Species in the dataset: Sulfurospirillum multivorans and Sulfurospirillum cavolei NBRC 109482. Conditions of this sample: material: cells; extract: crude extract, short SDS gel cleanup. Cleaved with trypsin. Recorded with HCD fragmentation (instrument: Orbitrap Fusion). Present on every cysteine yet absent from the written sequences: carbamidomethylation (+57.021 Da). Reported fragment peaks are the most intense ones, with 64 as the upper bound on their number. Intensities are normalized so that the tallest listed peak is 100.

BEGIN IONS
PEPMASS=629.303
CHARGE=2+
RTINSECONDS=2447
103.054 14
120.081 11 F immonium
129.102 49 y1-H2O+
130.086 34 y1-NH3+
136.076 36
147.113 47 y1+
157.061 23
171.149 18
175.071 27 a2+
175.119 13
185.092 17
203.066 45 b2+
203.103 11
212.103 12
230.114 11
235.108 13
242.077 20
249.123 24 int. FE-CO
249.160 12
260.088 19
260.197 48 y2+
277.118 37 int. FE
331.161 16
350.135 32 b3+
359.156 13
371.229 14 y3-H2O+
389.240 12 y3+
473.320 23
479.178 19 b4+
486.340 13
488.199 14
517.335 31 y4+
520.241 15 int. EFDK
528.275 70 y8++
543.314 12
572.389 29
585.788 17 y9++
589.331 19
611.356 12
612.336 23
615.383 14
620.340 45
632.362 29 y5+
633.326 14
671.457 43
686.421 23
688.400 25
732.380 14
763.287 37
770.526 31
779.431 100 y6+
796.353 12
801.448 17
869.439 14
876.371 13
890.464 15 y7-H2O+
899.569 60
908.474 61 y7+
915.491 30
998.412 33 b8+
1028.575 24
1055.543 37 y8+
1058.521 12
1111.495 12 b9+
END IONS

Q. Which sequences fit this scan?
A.
#1 SDFEFDKELK (confidence 0.99)
Likely co-fragmented peptide: QTLNDAEVVIR, 2+, precursor 629.34. Ions: y1+ 175.119, b2+ 230.114, y4+ 486.340, y5+ 615.383, y6+ 686.421, y7+ 801.448, y8+ 915.491, y9+ 1028.575